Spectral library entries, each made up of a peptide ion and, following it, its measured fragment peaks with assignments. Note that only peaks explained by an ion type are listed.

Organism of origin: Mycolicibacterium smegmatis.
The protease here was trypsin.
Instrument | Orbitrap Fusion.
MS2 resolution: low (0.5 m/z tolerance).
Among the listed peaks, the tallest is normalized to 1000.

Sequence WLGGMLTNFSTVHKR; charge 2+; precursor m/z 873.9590
175.2,622 y1|272.2,927 a2|303.3,275 y2|357.2,252 b3|414.2,313 b4
440.2,338 y3|545.4,431 b5|593.0,285 y10-H2O(2+)|602.2,290 y10(2+)|640.5,351 y5
696.1,205 y12(2+)|724.6,369 y13(2+)|727.4,372 y6|781.1,323 y14(2+)|857.4,199 y7-NH3
988.8,394 y8|989.6,314 y8+i|1089.6,1000 y9|1090.6,328 y9+i|1202.7,384 y10
1203.9,268 y10+i|1447.8,245 y13
Assignment confidence: confident

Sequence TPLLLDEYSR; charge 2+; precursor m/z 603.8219
136.1,253 immonium Y|171.2,929 a2|175.1,775 y1|199.1,1000 b2|312.2,540 b3
335.3,148 y5(2+)|425.2,418 y3 or b4|448.4,147 y7(2+)|554.2,435 y4|594.6,207 prec-H2O(2+)
669.3,453 y5|782.3,777 y6|895.4,886 y7|896.6,210 y7+i|1008.6,769 y8
1009.5,276 y8+i
Assignment confidence: confident